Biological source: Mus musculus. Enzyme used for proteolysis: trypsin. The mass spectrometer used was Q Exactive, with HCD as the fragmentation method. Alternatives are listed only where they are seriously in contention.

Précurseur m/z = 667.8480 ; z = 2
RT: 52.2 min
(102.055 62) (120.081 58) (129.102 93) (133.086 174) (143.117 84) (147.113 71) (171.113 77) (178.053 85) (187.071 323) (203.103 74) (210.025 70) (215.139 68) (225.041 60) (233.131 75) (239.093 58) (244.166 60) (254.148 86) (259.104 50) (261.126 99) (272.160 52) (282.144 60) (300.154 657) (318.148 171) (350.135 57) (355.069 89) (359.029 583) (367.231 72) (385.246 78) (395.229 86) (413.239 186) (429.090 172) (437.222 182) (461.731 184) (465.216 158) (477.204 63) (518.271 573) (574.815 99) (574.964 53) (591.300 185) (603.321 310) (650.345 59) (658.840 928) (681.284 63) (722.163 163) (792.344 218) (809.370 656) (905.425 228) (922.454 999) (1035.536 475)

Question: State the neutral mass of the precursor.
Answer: The calculation (m/z − 1.00728) × 2 returns 1333.681 Da.

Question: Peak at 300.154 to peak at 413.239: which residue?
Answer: With a residue mass of 113.084, leucine or isoleucine (L/I) matches the gap of 113.085.

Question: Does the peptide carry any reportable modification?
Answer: Yes, specifically dioxidation on W6 and carbamidomethylation on C7.

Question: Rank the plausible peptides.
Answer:
1. EGLLLW(+31.99)C(+57.02)QRK (good)

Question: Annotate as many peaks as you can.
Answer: a1 102.06, y1-H2O 129.10, internal-GL-CO 143.12, y1 147.11, internal-GL 171.11, b2 187.07, a3 272.16, b3-H2O 282.14, b3 300.15, a4 385.25, b4-H2O 395.23, b4 413.24, y6^2 461.73, y7^2 518.27, y8^2 574.82, y4 591.30, y9^2 603.32, prec-H2O^2 658.84, y5-NH3 792.34, y5 809.37, y6-NH3 905.43, y6 922.45, y7 1035.54

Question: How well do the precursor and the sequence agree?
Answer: The m/z calculates to 667.8479, so the error is +0.1 ppm.

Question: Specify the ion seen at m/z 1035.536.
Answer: The peak at m/z 1035.536 belongs to y7, i.e. the last 7 residues (LLWCQRK), charge 1+.

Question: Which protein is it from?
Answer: Alpha-actinin-1 (Actn1, Q7TPR4), residues 148 to 157 (shared; other genes: 3).

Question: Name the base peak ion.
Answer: At m/z 922.454 the ion is y6, which denotes the last 6 residues (LWCQRK), charge 1+.